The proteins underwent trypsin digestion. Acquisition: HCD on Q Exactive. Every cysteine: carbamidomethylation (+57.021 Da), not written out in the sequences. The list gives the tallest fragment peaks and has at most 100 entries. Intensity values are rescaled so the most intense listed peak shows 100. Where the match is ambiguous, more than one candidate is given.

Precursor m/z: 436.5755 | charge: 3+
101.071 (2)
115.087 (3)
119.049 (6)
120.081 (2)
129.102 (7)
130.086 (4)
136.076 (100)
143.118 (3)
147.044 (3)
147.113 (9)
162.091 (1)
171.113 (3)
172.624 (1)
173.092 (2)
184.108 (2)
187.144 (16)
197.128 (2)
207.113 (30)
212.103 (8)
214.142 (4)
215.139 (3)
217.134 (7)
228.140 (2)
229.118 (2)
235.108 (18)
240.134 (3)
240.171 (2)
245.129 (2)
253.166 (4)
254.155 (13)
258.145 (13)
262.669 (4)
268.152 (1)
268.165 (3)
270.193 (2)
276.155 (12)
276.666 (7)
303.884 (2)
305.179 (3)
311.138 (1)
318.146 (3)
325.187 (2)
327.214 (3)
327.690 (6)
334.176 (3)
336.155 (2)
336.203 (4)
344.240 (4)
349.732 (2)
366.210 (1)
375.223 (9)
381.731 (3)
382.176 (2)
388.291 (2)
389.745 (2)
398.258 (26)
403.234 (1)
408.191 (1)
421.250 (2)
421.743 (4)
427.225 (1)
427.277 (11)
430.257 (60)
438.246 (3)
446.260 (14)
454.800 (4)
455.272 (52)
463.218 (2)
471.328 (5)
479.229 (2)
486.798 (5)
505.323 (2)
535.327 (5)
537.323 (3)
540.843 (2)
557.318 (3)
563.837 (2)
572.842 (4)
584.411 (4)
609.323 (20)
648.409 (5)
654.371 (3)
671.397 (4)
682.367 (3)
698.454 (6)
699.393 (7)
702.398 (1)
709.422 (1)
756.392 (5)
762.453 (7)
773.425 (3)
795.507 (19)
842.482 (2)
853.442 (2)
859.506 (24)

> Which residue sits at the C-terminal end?
Lysine, i.e. K.

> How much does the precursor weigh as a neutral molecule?
1306.705 Da; that is (m/z − 1.00728) times 3.

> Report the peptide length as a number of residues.
11 residues in total.

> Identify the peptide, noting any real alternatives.
LRGQPFYAVEK (confidence 99%)

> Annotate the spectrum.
{"101.071": "imm Q", "120.081": "imm F", "129.102": "y1-H2O", "130.086": "y1-NH3", "136.076": "imm Y", "147.113": "y1", "228.140": "b4(2+)", "253.166": "b2-NH3", "258.145": "y2-H2O", "268.152": "b5-NH3(2+)", "270.193": "b2", "276.155": "y2", "276.666": "b5(2+)", "327.214": "b3", "334.176": "int(YAV)", "375.223": "y3", "382.176": "int(FYA)", "408.191": "int(PFY)", "427.225": "y7(2+)", "427.277": "a4", "438.246": "b4-NH3", "446.260": "y4", "455.272": "b4", "463.218": "int(YAVE)", "479.229": "int(PFYA)", "609.323": "y5", "671.397": "a6", "682.367": "b6-NH3", "699.393": "b6", "756.392": "y6", "853.442": "y7"}